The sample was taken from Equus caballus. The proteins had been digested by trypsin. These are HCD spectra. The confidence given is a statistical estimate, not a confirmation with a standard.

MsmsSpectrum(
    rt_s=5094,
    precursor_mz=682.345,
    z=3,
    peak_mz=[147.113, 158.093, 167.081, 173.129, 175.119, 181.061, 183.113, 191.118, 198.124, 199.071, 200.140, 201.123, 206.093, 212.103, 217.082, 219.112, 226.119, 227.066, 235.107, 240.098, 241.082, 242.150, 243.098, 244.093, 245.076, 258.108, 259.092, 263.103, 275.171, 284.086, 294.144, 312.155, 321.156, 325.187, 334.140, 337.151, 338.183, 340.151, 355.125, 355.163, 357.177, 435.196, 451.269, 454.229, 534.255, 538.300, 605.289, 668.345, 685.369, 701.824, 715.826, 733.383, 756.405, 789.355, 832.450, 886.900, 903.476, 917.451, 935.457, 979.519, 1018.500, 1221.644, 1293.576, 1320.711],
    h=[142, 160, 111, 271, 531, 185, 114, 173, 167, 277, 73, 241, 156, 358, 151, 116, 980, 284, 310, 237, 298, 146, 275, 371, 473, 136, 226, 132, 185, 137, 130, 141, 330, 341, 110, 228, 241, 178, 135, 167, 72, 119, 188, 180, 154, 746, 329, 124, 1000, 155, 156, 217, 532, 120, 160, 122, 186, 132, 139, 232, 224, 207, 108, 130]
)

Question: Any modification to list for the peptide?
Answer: Yes, report acetylation on the N-terminus.

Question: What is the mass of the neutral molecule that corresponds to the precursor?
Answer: A neutral mass of 2044.013 Da follows from (m/z − 1.00728) × 3.

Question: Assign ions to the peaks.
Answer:
147.113	y1
275.171	y3
534.255	y6
605.289	y7
733.383	y8
832.450	y9
979.519	y10
1221.644	y12
1320.711	y13
243.098	b2
200.140	y2-H2O
201.123	y2-NH3
294.144	y7-H2O++
538.300	y11-NH3++
244.093	int DGA
325.187	int PQV
337.151	int EQP-H2O
355.163	int EQP
357.177	int QVE
454.229	int PQVE

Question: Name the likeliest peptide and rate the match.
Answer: [+42.0106]-AEEQPQVELFVKAGSDGAK - 0.99

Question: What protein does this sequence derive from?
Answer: Chloride intracellular channel protein 1 (CLIC1, F6ZHQ5), residues 2 to 20.

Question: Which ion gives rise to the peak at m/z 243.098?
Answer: The m/z 243.098 peak is b2, meaning the first 2 residues (AE), charge 1+.